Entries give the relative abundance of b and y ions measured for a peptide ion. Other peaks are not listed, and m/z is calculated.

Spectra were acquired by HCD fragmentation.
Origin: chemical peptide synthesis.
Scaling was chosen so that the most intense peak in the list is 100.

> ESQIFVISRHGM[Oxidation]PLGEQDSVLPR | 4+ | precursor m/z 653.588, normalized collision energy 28
175.119	18	y_1
193.132	5	y_3^2+
217.082	9	b_2
242.666	2	y_4^2+
272.172	48	y_2
286.182	4	y_5^2+
345.140	7	b_3
385.256	100	y_3
407.725	4	y_7^2+
458.225	3	b_4
484.324	62	y_4
571.356	71	y_5
605.293	3	b_5
605.825	2	y_11^2+
636.663	3	y_17^3+
669.686	2	y_18^3+
686.383	65	y_6
701.351	10	b_12^2+
704.361	7	b_6
710.009	5	b_19^3+
749.877	2	b_13^2+
756.404	2	y_20^3+
806.419	8	b_14^2+
814.442	9	y_7
834.930	10	b_15^2+
899.451	47	b_16^2+
954.491	5	y_17^2+
963.481	11	b_17^2+
1000.506	4	y_9
1020.994	15	b_18^2+
1064.510	10	b_19^2+
1114.044	2	b_20^2+
1210.643	2	y_11
1254.659	2	b_11
1401.694	4	b_12

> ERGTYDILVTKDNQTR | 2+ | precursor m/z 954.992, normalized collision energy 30
175.119	17	y_1
276.167	4	y_2
286.151	17	b_2
404.225	3	y_3
518.268	95	y_4
633.295	12	y_5
722.310	100	b_6
761.390	7	y_6
835.394	9	b_7
862.438	12	y_7
890.471	61	y_15^2+
948.479	9	b_8
961.506	12	y_8
1047.547	12	b_9
1074.590	13	y_9
1187.674	77	y_10
1276.690	5	b_11
1302.701	7	y_11
1391.717	41	b_12
1623.834	10	y_14

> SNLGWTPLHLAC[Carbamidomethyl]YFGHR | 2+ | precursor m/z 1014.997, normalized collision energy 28
175.119	19	y_1
202.082	15	b_2
312.178	3	y_2
315.166	8	b_3
369.199	9	y_3
372.188	16	b_4
516.268	9	y_4
558.267	15	b_5
580.775	9	y_9^2+
659.315	30	b_6
679.331	10	y_5
685.843	36	y_11^2+
736.367	32	y_12^2+
829.406	5	y_13^2+
839.362	15	y_6
857.917	24	y_14^2+
869.452	3	b_8
910.399	39	y_7
914.459	18	y_15^2+
1006.510	100	b_9
1023.483	29	y_8
1119.595	13	b_10
1160.542	28	y_9
1190.632	4	b_11
1273.626	4	y_10
1370.679	99	y_11
1471.726	26	y_12

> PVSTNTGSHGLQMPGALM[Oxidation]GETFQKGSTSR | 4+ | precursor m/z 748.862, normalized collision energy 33
175.119	18	y_1
197.128	100	b_2
262.151	7	y_2
284.160	26	b_3
363.199	6	y_3
382.206	3	y_7^2+
385.208	3	b_4
441.209	14	b_9^2+
450.231	9	y_4
455.741	9	y_8^2+
469.720	39	b_10^2+
499.251	4	b_5
506.265	16	y_9^2+
507.252	74	y_5
526.262	20	b_11^2+
561.610	25	y_16^3+
570.786	4	y_10^2+
590.291	64	b_12^2+
599.297	19	y_11^2+
600.299	8	b_6
605.291	7	y_17^3+
635.347	34	y_6
655.812	12	b_13^2+
672.814	18	y_12^2+
729.356	18	y_13^2+
732.849	16	b_15^2+
744.352	10	b_8
750.365	13	y_21^3+
763.406	26	y_7
764.875	6	y_14^2+
768.367	17	b_16^2+
793.386	14	y_15^2+
824.909	7	b_17^2+
841.912	95	y_16^2+
881.411	6	b_9
898.427	7	b_18^2+
903.762	6	y_26^3+
907.432	20	y_17^2+
910.474	26	y_8
932.773	28	y_27^3+
938.433	6	b_10
965.796	6	y_28^3+
971.461	6	y_18^2+
1011.522	27	y_9
1051.517	7	b_11
1056.514	5	y_20^2+
1115.517	11	b_22^2+
1140.564	10	y_10
1179.575	11	b_12
1197.586	40	y_11
1310.616	9	b_13
1344.621	15	y_12

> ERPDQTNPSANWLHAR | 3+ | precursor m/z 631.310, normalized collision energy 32
175.119	14	y_1
192.111	10	y_3^2+
246.156	21	y_2
248.653	5	y_4^2+
286.151	16	b_2
313.648	4	b_5^2+
341.693	6	y_5^2+
364.172	8	b_6^2+
383.215	51	y_3
398.714	8	y_6^2+
421.194	13	b_7^2+
434.233	7	y_7^2+
469.720	6	b_8^2+
477.749	5	y_8^2+
496.299	62	y_4
498.231	31	b_4
513.236	4	b_9^2+
526.275	57	y_9^2+
548.755	2	b_10^2+
583.297	3	y_10^2+
605.776	3	b_11^2+
626.289	41	b_5
633.821	1	y_11^2+
682.378	36	y_5
698.816	5	b_12^2+
727.337	29	b_6
796.421	55	y_6
803.890	1	y_14^2+
823.887	1	b_14^2+
841.380	100	b_7
859.406	1	b_15^2+
867.458	61	y_7
954.490	33	y_8
1025.465	4	b_9
1051.543	60	y_9
1096.502	6	b_10
1165.586	5	y_10
1210.545	13	b_11
1266.634	1	y_11
1396.624	1	b_12
1509.708	2	b_13
1509.719	2	y_13

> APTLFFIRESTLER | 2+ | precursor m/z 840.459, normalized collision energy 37
169.097	32	b_2
175.119	100	y_1
270.145	53	b_3
304.162	5	y_2
383.229	19	b_4
417.246	6	y_3
518.293	4	y_4
530.297	8	b_5
575.814	5	y_9^2+
605.325	25	y_5
632.340	2	b_11^2+
649.349	8	y_10^2+
677.366	6	b_6
705.891	7	y_11^2+
734.368	22	y_6
753.404	2	b_13^2+
756.414	2	y_12^2+
790.450	2	b_7
804.941	14	y_13^2+
890.469	2	y_7
946.551	5	b_8
1003.553	2	y_8
1075.594	5	b_9
1150.621	3	y_9
1162.625	3	b_10
1263.673	7	b_11
1297.690	2	y_10
1376.757	5	b_12
1505.800	19	b_13

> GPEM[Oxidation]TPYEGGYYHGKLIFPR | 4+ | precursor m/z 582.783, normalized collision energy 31
155.081	11	b_2
175.119	11	y_1
272.172	13	y_2
284.124	5	b_3
419.240	20	y_3
431.159	7	b_4
431.908	2	y_10^3+
450.915	3	y_11^3+
469.923	6	y_12^3+
484.295	22	y_8^2+
532.207	20	b_5
532.324	11	y_4
565.827	18	y_9^2+
599.642	20	y_15^3+
633.325	3	y_16^3+
645.408	12	y_5
647.359	7	y_10^2+
675.870	22	y_11^2+
682.336	2	y_17^3+
704.380	100	y_12^2+
725.351	3	y_18^3+
768.902	48	y_13^2+
773.503	4	y_6
792.323	11	b_7
830.525	25	y_7
850.433	19	y_14^2+
898.960	8	y_15^2+
967.584	8	y_8
1130.647	2	y_9

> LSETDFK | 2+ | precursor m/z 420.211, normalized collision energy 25
147.113	6	y_1
201.123	22	b_2
294.181	18	y_2
330.166	1	b_3
363.669	2	y_6^2+
409.208	6	y_3
431.214	1	b_4
510.256	17	y_4
546.241	1	b_5
639.298	44	y_5
726.330	100	y_6

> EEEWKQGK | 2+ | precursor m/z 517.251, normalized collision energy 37
147.113	92	y_1
204.134	90	y_2
259.092	36	b_2
323.687	17	y_5^2+
332.193	87	y_3
460.288	100	y_4
646.367	85	y_5
775.410	41	y_6
887.389	17	b_7